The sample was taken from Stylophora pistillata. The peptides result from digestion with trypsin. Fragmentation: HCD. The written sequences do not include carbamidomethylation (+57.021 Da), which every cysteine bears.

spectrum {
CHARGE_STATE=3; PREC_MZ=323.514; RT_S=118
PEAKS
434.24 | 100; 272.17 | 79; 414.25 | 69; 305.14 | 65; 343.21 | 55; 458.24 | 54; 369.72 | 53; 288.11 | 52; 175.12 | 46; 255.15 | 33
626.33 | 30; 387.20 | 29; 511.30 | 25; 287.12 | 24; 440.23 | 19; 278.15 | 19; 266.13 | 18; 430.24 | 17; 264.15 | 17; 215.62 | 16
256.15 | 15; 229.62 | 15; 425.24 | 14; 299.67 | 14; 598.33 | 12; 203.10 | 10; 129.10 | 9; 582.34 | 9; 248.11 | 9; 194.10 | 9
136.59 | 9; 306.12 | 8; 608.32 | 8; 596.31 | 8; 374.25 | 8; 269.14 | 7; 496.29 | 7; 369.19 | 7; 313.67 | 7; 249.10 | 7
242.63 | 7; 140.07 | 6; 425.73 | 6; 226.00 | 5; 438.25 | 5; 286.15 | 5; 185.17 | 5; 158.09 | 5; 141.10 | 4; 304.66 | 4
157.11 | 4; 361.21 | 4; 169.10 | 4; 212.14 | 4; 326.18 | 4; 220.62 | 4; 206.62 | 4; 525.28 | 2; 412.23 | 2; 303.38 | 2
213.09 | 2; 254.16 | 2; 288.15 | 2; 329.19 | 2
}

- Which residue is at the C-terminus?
  R, that is, arginine.

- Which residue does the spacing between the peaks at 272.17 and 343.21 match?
  The peaks are 71.04 apart, matching alanine (A) with residue mass 71.04.

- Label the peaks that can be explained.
  175.12 [y1]; 272.17 [y2]; 136.59 [y2(2+)]; 343.21 [y3]; 414.25 [y4]; 511.30 [y5]; 256.15 [y5(2+)]; 582.34 [y6]; 369.72 [y7(2+)]; 434.24 [y8(2+)]; 387.20 [b3]; 194.10 [b3(2+)]; 458.24 [b4]; 229.62 [b4(2+)]; 278.15 [b5(2+)]; 626.33 [b6]; 313.67 [b6(2+)]; 157.11 [y1-H2O]; 158.09 [y1-NH3]; 254.16 [y2-H2O]; 255.15 [y2-NH3]; 326.18 [y3-NH3]; 361.21 [y7-NH3(2+)]; 425.24 [y8-H2O(2+)]; 425.73 [y8-NH3(2+)]; 213.09 [b2-H2O]; 369.19 [b3-H2O]; 440.23 [b4-H2O]; 220.62 [b4-H2O(2+)]; 269.14 [b5-H2O(2+)]; 608.32 [b6-H2O]; 304.66 [b6-H2O(2+)]; 203.10 [a2]; 430.24 [a4]; 598.33 [a6]; 141.10 [int AP-CO]; 169.10 [int AP]; 286.15 [int ER]

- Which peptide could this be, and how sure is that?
  * TERAPAAPR - 0.99

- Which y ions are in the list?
  y1, y2, y3, y4, y5, y6, y7 and y8.